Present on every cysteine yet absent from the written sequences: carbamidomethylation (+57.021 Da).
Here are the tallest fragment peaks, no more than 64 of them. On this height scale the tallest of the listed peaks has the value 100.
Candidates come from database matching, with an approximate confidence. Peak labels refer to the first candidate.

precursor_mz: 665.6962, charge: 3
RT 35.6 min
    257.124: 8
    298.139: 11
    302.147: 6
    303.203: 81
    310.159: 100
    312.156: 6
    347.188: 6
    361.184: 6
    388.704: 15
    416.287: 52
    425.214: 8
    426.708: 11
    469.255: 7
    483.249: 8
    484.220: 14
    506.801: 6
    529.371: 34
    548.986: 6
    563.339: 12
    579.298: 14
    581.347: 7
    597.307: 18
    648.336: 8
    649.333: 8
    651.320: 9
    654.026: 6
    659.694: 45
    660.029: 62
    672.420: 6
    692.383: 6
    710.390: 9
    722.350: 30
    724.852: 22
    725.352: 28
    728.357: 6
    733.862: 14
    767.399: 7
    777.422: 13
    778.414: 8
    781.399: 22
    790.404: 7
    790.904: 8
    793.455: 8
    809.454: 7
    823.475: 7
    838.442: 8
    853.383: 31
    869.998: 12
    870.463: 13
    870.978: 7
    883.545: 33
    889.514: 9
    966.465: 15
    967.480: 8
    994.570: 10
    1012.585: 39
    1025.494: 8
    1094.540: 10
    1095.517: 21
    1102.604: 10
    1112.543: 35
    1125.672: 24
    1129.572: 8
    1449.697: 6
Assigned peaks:
y3: 303.203
y4: 416.287
y5: 529.371
y6: 883.545
y7: 1012.585
y7(2+): 506.801
y8: 1125.672
y8(2+): 563.339
y12(2+): 777.422
b2: 257.124
b10: 1112.543
b11(2+): 733.862
b12(2+): 790.404
y7-18: 994.570
b4-17: 425.214
b7-17: 722.350
b7-18(2+): 361.184
b8-17: 853.383
b8-18(2+): 426.708
b9-17: 966.465
b9-18(2+): 483.249
b10-18: 1094.540
b10-17: 1095.517
b11-17: 1449.697
b11-18(2+): 724.852
b11-17(2+): 725.352
b12-18(2+): 781.399
precursor-18(3+): 659.694
precursor-17(3+): 660.029
int(PEA): 298.139
int(EK[+226.0776]): 484.220
int(LEK[+226.0776]-18): 579.298
int(K[+226.0776]IL): 581.347
int(LEK[+226.0776]): 597.307
int(LEK[+226.0776]I): 710.390
b12(2+) M+1: 790.904
Match: QQGKPEAMLEK[+226.0776]ILVGK
ID confidence: 90%
Alternatives: none in contention
Chemical formula: C88H151N23O25S2 | Monoisotopic mass: 1994.0693 Da | Share of listed intensity explained: 71% | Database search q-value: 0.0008 | Protein match: Elongation factor Ts (tsf, Q1D1I0) | Residues: 132-147 | Observed mass: 1994.067 Da | Order not shown by the fragments: G3-K4, P5-M8, V14-K16

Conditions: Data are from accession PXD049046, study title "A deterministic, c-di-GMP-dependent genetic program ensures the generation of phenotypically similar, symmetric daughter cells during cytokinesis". Organism: Myxococcus xanthus. Experimental condition: material: cells; treatment: biotin 100 µM and cephalexin 35 µg/ml; time: 4 h; medium: 1% CTT liquid medium; extract: streptavidin enrichment of biotinylated proteins, on-bead tryptic digest. The protein sample was treated with trypsin for digestion. How were the spectra acquired? On Orbitrap Exploris 480, using HCD.